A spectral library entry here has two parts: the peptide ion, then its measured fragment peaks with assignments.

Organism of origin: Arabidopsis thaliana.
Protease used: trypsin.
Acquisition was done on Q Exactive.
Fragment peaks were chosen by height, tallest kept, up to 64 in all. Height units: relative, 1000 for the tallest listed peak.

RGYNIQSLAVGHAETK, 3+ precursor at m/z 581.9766
```
491.236 <1000> b4
887.524 <981>
687.402 <897>
744.421 <816>
812.429 <666> y8
372.262 <637>
1012.540 <554> y10
642.317 <539> y6
800.471 <497>
604.317 <420> b5
819.405 <410> b7
673.389 <394>
741.386 <349> y7
576.333 <252>
926.517 <197>
944.546 <194>
448.239 <192> y4
791.417 <188> a7
401.212 <181>
857.510 <173>
410.215 <158>
1004.528 <155>
585.297 <145> y5
500.810 <132>
606.021 <114>
530.154 <113>
```
Confidence: confident

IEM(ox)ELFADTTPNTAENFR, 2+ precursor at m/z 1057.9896
```
1483.683 <1000> y13
1336.615 <761> y12
1265.576 <473> y11
948.455 <421> y8
1150.550 <326> y10
1596.763 <229> y14
1725.811 <165> y15
1049.496 <151> y9
519.205 <118>
390.165 <89> b3
1465.671 <84> y13-H2O
1098.575 <54>
1247.558 <53> y11-H2O
632.297 <49> b5
604.299 <48> a5
1318.607 <44> y12-H2O
501.202 <42> b4-H2O
406.109 <38>
636.315 <33> y5
737.335 <31>
436.233 <30> y3
1041.463 <29>
491.216 <28>
850.397 <26> b7
666.281 <24>
1133.519 <21> y10-NH3
565.278 <18> y4
772.419 <17>
568.292 <17>
779.365 <17> b6
828.400 <16>
537.241 <15> internal-M(ox)ELF
931.426 <15> y8-NH3
820.428 <14>
715.374 <12>
673.329 <12>
914.413 <11>
540.293 <10>
```
Confidence: confident

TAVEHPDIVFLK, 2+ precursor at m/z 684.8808
```
831.498 <1000> y7
962.497 <631> b9
1109.563 <539> b10
538.260 <325> b5
863.430 <309> b8
968.554 <252> y8
1097.594 <241> y9
510.274 <192>
484.783 <190> y8^2
407.270 <172> y3
750.346 <163> b7
1196.672 <154> y10
598.836 <152> y10^2
572.309 <136> internal-PDIVF
619.421 <126> y5
691.342 <115>
1222.641 <111> b11
425.249 <85>
1081.561 <78>
634.353 <74> y11^2
1060.471 <73>
707.342 <70>
734.441 <64> y6
820.425 <64>
544.309 <52>
675.871 <49> p-H2O^2
835.424 <48>
562.306 <37>
790.415 <34>
493.242 <33>
520.252 <32> b5-H2O
549.298 <31> y9^2
772.414 <31>
725.369 <28>
```
Confidence: confident